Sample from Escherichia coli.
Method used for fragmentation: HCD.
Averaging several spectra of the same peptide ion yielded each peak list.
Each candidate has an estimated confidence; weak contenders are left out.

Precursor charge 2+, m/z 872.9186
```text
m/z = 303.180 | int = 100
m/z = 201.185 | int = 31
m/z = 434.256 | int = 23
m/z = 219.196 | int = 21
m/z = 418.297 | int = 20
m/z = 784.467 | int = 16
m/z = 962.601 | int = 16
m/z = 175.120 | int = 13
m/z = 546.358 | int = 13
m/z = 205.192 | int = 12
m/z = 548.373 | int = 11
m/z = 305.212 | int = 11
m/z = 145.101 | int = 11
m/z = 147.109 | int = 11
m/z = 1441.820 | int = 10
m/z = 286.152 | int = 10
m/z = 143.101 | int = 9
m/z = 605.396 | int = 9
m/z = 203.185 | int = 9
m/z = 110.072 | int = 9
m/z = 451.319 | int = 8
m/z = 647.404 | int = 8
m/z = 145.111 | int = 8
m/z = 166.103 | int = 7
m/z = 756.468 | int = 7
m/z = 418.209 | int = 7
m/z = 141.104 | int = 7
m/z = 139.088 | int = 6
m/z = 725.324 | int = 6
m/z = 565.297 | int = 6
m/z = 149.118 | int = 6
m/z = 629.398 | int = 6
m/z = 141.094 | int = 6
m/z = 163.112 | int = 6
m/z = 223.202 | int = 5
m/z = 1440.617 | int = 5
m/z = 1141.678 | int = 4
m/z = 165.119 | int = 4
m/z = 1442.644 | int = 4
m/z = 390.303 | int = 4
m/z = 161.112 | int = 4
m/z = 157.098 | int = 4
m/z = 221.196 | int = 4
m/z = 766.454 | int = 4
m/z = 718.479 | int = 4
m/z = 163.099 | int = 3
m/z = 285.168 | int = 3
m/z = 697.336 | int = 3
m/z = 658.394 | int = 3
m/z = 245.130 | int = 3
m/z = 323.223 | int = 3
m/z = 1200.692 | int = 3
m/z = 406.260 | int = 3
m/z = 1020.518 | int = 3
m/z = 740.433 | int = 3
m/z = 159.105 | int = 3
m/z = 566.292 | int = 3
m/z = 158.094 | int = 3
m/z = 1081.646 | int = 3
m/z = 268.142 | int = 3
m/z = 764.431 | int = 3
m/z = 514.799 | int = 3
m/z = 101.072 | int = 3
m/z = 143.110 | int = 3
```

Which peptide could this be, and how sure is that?
  (itraq8)-EMC(cam)PYQTLN(deam)QR: 99%

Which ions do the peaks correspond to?
immonium Q = 101.072 | y1-NH3 = 158.094 | y1 = 175.120 | y2-H2O = 285.168 | y2-NH3 = 286.152 | y2 = 303.180 | intact tag = 305.212 | a1 = 406.260 | y3 = 418.209 | b1 = 434.256 | b2 = 565.297 | b2 iso1 = 566.292 | a3 = 697.336 | b3 = 725.324 | y8 = 1020.518 | b9 = 1442.644

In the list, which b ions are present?
b1, b2, b3 and b9.

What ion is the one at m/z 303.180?
Peak at m/z 303.180, assigned y2: the last 2 residues (QR), charge 1+.

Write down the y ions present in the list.
y1, y2, y3 and y8.

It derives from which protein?
Ribosome modulation factor (rmf, P0AFW2), residues 27 to 37.